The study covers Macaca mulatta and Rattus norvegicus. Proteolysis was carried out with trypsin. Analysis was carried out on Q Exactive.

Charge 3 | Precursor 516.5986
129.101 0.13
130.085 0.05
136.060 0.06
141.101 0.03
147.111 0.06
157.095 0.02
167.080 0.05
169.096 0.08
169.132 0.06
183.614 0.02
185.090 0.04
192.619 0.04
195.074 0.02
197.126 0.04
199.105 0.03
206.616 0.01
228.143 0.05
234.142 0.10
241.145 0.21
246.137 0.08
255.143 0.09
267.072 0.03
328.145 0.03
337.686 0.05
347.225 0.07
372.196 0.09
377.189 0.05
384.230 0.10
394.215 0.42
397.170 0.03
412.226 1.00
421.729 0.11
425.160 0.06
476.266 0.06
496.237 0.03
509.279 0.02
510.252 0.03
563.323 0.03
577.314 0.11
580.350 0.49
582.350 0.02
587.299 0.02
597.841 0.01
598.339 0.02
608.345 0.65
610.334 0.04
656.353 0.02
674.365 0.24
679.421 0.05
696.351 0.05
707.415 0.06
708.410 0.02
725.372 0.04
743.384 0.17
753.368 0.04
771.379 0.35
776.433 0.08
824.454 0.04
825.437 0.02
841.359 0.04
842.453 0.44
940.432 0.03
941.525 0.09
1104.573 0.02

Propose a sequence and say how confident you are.
RAPSPVVS(+79.97)PTELSK
ID confidence: confident

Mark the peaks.
- b4, 412.226
- b6, 608.345
- a6, 580.350
- y8-98, 842.453
- b4-18, 394.215
- y6, 674.365
- y7-98, 743.384
- y1-18, 129.101
- y8-98(2+), 421.729
- y5, 577.314
- y2, 234.142
- a4, 384.230
- b5(2+), 255.143
- y7-98(2+), 372.196
- y9-98, 941.525
- int. AP, 169.096
- b8-98, 776.433
- b5-18(2+), 246.137
- y3, 347.225
- y1, 147.111
- int. PV-28, 169.132
- y4, 476.266
- b7, 707.415
- y1-17, 130.085
- a7, 679.421
- int. PS-18, 167.080
- y6(2+), 337.686
- b2, 228.143
- int. PS, 185.090
- int. PV, 197.126
- y7, 841.359
- int. PT, 199.105
- int. AP-28, 141.101
- int. PTE, 328.145
- int. VS(+79.97), 267.072
- y8, 940.432
- y6-18, 656.353
- b5, 509.279
- int. PS-28, 157.095
- b4(2+), 206.616